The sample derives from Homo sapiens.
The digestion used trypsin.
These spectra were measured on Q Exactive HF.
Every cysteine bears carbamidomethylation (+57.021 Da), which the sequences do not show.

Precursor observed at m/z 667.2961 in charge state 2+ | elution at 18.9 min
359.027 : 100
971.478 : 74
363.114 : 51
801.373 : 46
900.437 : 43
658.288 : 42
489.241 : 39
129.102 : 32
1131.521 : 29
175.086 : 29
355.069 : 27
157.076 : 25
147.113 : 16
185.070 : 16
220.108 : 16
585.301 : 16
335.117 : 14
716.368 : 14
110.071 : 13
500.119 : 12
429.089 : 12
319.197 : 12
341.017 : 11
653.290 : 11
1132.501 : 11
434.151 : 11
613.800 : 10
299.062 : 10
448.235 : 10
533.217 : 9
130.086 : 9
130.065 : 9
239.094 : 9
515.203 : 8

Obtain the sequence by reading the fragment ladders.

Given a precursor m/z of 667.2961 and a charge of 2+, the neutral mass equals 1332.578 Da.

Beginning at water plus a proton (19.018), read the y ions from the C-terminus:
y1 147.113: +128.095 = K
y3 319.197: +172.084 = a gap that could be A + T
y4 448.235: +129.038 = E
y5 585.301: +137.066 = H
y7 801.373: +216.072 = a gap that could be D + T, or E + S
y8 900.437: +99.064 = V
y9 971.478: +71.041 = A
y10 1131.521: +160.043 = C(+57.02)
From the final y ion to the whole peptide (MH+): 202.06 = a gap that could be A + M, or D + S

b series, read from the N-terminus, beginning at a proton (1.007):
b 363.114: +362.107 = a stretch of undetermined residues
b 434.151: +71.037 = A
b 533.217: +99.066 = V

Partial sequence: [202.06]CAV[216.072]HE[172.084]K.

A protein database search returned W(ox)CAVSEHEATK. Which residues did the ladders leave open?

202.06 Da is W(ox), whose residues add up to 202.074.
216.072 Da is SE, whose residues add up to 216.075.
172.084 Da is AT, whose residues add up to 172.085.
The peptide's calculated mass is 1332.577 Da.

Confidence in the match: fairly high
Matched peaks:
971.478	y9
363.114	b2
801.373	y7
900.437	y8
658.288	precursor-H2O++
129.102	y1-H2O
1131.521	y10
175.086	a1
147.113	y1
585.301	y5
335.117	a2
110.071	Imm-H
319.197	y3
434.151	b3
448.235	y4
533.217	b4
130.086	y1-NH3
515.203	b4-H2O